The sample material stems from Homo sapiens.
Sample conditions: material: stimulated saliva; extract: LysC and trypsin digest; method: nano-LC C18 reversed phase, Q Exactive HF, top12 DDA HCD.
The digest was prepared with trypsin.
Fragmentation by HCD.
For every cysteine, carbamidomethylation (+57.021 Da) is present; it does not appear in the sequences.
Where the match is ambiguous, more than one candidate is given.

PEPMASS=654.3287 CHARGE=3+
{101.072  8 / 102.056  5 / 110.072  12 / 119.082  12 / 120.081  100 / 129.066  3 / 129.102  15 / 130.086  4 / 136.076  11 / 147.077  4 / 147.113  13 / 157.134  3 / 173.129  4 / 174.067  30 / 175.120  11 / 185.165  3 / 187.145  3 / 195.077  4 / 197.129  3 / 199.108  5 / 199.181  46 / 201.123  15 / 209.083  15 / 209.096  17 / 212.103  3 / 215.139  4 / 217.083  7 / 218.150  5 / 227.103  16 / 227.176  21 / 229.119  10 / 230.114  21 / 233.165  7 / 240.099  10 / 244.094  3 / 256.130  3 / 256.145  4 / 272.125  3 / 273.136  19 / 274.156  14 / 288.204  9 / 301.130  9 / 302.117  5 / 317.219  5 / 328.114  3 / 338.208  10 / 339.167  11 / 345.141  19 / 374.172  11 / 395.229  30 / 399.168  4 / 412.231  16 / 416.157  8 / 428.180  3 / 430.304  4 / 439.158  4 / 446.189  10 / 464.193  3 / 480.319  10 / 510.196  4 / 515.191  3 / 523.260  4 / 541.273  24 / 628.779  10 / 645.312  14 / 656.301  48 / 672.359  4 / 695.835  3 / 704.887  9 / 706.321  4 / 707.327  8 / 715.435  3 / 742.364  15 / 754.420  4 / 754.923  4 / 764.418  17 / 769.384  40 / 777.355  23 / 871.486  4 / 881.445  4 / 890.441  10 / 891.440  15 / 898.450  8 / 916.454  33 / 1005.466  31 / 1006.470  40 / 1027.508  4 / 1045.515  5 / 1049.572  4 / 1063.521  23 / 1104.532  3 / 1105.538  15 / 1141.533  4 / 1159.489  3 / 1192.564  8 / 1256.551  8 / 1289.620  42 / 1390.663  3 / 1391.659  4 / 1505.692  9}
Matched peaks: imm F at 120.08 | y6 at 656.30 | a2 at 199.18 | y11 at 1289.62 | y7 at 769.38 | y8 at 916.45 | y5 at 541.27 | y9 at 1063.52 | b2 at 227.18 | internal TQ at 230.11 | internal TQD at 345.14 | internal PE at 227.10 | y4 at 412.23 | y2-NH3 at 201.12 | y1-H2O at 129.10 | y11²⁺ at 645.31 | y1 at 147.11 | imm H at 110.07 | internal PEF at 374.17 | internal TQDT at 446.19 | internal ID at 229.12 | y13 at 1505.69 | imm Q at 101.07 | b8 at 898.45 | y10 at 1192.56 | internal DT at 217.08 | internal TP at 199.11 | b9 at 1045.52 | y2 at 218.15 | imm E at 102.06 | b9-H2O at 1027.51 | y1-NH3 at 130.09 | internal LT at 215.14 | y9-H2O²⁺ at 523.26 | internal DQ[Deamidated]GH at 439.16 | y12 isotope at 1391.66 | b6 at 672.36 | internal LT-H2O at 197.13 | internal LT-CO at 187.15 | y12²⁺ at 695.84 | internal QD at 244.09 | y12 at 1390.66 | internal TQ-H2O at 212.10
Candidate: ILTQDTPEFFIDQ[Deamidated]GHAK
Estimated confidence: firm, 99%
Close rivals: none close
PTMs: deamidation on Q13
Chemical formula: C89H133N21O29
Calculated mass: 1959.9578 Da
Bonds covered: 13 of 16
From protein: BPI fold-containing family B member 1 (BPIFB1, Q8TDL5)
Location: 340-356
Organism: Homo sapiens
Order taken from the database: T3-Q4, G14-H15